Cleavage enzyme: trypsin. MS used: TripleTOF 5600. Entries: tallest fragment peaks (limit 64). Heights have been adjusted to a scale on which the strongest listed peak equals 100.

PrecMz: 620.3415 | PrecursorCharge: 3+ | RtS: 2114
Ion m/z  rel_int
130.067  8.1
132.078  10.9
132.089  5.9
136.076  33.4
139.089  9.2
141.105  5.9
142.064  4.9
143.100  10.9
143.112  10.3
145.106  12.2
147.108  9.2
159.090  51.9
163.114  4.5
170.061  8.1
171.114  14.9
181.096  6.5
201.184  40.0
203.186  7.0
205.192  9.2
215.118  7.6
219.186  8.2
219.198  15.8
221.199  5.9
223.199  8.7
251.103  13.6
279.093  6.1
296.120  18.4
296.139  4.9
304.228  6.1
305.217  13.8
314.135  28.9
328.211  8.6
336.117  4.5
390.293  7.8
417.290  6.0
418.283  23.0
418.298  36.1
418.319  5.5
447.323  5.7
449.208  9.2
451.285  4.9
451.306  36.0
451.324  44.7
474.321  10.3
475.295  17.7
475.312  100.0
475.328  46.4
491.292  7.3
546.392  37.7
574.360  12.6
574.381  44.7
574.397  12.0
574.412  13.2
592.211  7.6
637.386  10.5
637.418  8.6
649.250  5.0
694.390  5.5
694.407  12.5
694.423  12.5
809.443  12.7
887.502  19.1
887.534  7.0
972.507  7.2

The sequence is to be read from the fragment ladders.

In neutral form, the 3+ precursor at m/z 620.3415 has a mass of 1858.003 Da.

With water plus a proton (19.018) as the starting point, the y ladder from the C-terminus reads:
y1 451.324: +432.306 = K(+304.21)
y2 637.386: +186.062 = W
y3 694.423: +57.037 = G
y4 809.443: +115.020 = D
y5 972.507: +163.064 = Y
Gap between the last y ion and the whole peptide (MH+): 886.50 = a stretch that the mass alone does not identify

Beginning at a proton (1.007), read the b ions from the N-terminus:
b1 418.298: +417.291 = L/I with the terminal +304.21
b2 475.312: +57.014 = G
b3 574.381: +99.069 = V
b 887.502: +313.121 = a stretch that the mass alone does not identify

Result: [iTRAQ8plex]-LGV(313.121 Da)YDGWK[iTRAQ8plex], incomplete where a mass is shown. L stands for leucine or isoleucine, which have the same mass.

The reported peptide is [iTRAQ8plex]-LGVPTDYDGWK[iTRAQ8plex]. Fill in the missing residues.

PTD accounts for the 313.121 gap (calc. 313.127).
Whole peptide: calculated 1858.009 Da, measured 1858.003.

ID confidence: 99%
Fragment assignments: 136.076 (Imm-Y), 159.090 (Imm-W), 251.103 (DY-CO internal), 279.093 (DY internal), 296.120 (PTD-H2O internal), 305.217 (whole tag), 314.135 (PTD internal), 336.117 (YDG internal), 390.293 (a1), 418.298 (b1), 447.323 (a2), 451.324 (y1), 475.312 (b2), 546.392 (a3), 574.381 (b3), 637.386 (y2), 649.250 (PTDYDG internal), 694.423 (y3), 809.443 (y4), 887.502 (b6), 972.507 (y5)